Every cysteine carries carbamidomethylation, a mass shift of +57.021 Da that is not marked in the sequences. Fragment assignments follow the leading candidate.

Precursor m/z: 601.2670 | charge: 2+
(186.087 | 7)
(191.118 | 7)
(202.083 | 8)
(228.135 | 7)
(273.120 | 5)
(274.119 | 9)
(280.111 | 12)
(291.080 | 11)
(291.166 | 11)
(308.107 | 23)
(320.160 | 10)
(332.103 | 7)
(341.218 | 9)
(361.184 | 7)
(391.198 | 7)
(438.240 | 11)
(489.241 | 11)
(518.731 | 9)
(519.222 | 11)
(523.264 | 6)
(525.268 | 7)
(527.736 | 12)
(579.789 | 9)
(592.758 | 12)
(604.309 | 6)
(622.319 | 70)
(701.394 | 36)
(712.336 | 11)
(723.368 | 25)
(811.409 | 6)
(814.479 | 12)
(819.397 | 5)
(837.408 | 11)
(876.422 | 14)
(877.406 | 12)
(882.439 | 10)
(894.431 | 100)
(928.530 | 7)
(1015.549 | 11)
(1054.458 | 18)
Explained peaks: y3 +GSK 291.17; y5 +SF 525.27; y6 +P 622.32; y7 +T 723.37; y8 +N 837.41; y9 +G 894.43; y10 +C 1054.46; y10^2 527.74; b2 +FC 308.11; y6-H2O 604.31; y8-H2O 819.40; y9-H2O 876.42; y9-NH3 877.41; y10-H2O^2 518.73; y10-NH3^2 519.22; a2 280.11; parent-NH3^2 592.76; int. GNT 273.12; int. CGN 332.10
Possible sequences:
  FCGNTPSFGSK 0.99
Mods: only the fixed ones; Formula: C52H76N14O17S; Monoisotopic mass: 1200.5234 Da; Bond coverage: 7 of 10; Measured neutral mass: 1200.519 Da; Residues the ladder does not order: S7-F8, G9-K11

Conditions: Taxon: Homo sapiens. Conditions of this sample: run type: fraction series; material: cell lysate tryptic digest; method: 2D SCX-RP UHPLC-MS/MS, long gradients; fraction: SCX 20 mM salt step. Precursors were fragmented using HCD.